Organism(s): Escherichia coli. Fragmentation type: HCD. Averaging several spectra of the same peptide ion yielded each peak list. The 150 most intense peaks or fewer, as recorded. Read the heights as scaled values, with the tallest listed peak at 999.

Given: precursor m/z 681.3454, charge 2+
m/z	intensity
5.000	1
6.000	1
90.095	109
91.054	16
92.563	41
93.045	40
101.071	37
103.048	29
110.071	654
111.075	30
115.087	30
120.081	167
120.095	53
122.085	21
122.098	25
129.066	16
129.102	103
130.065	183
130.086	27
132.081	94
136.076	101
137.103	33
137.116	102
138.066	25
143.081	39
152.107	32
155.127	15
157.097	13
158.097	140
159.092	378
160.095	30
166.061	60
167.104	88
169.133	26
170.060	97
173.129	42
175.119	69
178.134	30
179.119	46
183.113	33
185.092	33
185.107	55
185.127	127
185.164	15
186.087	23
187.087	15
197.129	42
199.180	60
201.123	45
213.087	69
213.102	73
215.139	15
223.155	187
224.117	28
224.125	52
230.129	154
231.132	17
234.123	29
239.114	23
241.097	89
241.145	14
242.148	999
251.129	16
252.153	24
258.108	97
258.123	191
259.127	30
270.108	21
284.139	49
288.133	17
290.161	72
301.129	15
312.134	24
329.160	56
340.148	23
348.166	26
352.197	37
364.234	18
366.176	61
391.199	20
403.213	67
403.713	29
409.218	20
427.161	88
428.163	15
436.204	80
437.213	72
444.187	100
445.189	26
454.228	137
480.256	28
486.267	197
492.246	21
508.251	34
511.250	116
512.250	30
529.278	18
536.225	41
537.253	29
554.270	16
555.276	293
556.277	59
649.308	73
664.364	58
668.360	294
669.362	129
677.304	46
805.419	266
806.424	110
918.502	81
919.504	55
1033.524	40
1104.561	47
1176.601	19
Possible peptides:
* WAADIHITPDGR(+10) - almost certain, 99%
PTMs: a heavy SILAC label on R12; Elemental formula: C54[13C]6H90N14[15N]4O18; Explained intensity: 56%; Bonds covered: 9 of 11; Protein: 6-phosphogluconolactonase (pgl, P52697); Protein positions: 230-241; Species: Escherichia coli
Peak assignments: 185.127 [y1], 242.148 [y2], 454.228 [y4], 555.276 [y5], 668.360 [y6], 805.419 [y7], 403.213 [y7²⁺], 918.502 [y8], 1033.524 [y9], 1104.561 [y10], 258.123 [b2], 329.160 [b3], 444.187 [b4], 340.148 [y3-NH3], 230.129 [a2], 115.087 [int(AA-CO)], 143.081 [int(AA)], 185.092 [int(PD-CO)], 197.129 [int(IT-H2O)], 213.087 [int(PD)], 215.139 [int(IT)], 258.108 [int(AAD)], 270.108 [int(PDG)], 352.197 [int(HIT)], 364.234 [int(IHI)], 366.176 [int(DIH)], 437.213 [int(ADIH)], 110.071 [imm H], 159.092 [imm W], 111.075 [imm H 13C], 160.095 [imm W 13C], 231.132 [a2 13C], 259.127 [b2 13C], 403.713 [y7²⁺ 13C], 445.189 [b4 13C], 556.277 [y5 13C], 669.362 [y6 13C], 806.424 [y7 13C], 919.504 [y8 13C]